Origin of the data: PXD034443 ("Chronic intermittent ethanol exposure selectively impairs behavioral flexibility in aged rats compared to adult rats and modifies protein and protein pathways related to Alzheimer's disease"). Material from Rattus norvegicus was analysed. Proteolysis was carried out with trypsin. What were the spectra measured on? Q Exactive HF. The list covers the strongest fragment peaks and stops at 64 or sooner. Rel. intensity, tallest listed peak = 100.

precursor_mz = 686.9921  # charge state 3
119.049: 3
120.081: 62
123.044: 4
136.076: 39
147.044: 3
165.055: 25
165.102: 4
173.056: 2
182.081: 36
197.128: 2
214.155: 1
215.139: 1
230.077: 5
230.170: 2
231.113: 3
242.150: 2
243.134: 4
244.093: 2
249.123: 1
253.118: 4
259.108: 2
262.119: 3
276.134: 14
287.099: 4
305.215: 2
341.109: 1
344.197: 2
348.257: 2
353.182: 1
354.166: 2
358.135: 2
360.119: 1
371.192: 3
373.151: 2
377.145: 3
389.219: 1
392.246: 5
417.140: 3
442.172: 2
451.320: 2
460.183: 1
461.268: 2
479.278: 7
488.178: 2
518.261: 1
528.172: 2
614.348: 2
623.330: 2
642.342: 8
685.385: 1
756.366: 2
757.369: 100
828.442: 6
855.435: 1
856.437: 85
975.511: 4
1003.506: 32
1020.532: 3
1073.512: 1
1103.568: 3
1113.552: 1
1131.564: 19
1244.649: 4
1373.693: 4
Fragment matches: 182.081: y1 +Y | 253.118: y2 +A | 392.246: b1 +[+304.2071]-S | 479.278: b2 +S | 642.342: b3 +Y | 757.369: b4 +D | 856.437: b5 +V | 1003.506: b6 +F | 1131.564: b7 +Q | 1244.649: b8 +L | 1373.693: b9 +E | 461.268: b2-H2O | 1113.552: b7-H2O | 614.348: a3 | 828.442: a5 | 975.511: a6 | 1103.568: a7 | 173.056: internal DG | 214.155: internal QL-CO | 215.139: internal LE-CO | 230.077: internal ND | 242.150: internal QL | 243.134: internal LE | 244.093: internal DGA | 262.119: internal FN | 276.134: internal FQ | 287.099: internal NDG | 353.182: internal QLE-H2O | 358.135: internal NDGA | 371.192: internal QLE | 377.145: internal FND | 389.219: internal FQL | 518.261: internal FQLE | 120.081: imm. F | 136.076: imm. Y | 305.215: tag ion
Assignment: [+304.2071]-SSYDVFQLEFNDGAY
Confidence in the match: 0.99
PTMs: a TMTpro tag on the N-terminus
Calculated mass: 2057.9543 Da
Precursor error: +0.1 ppm
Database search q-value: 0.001
Residues whose order the peaks leave open: F10-G13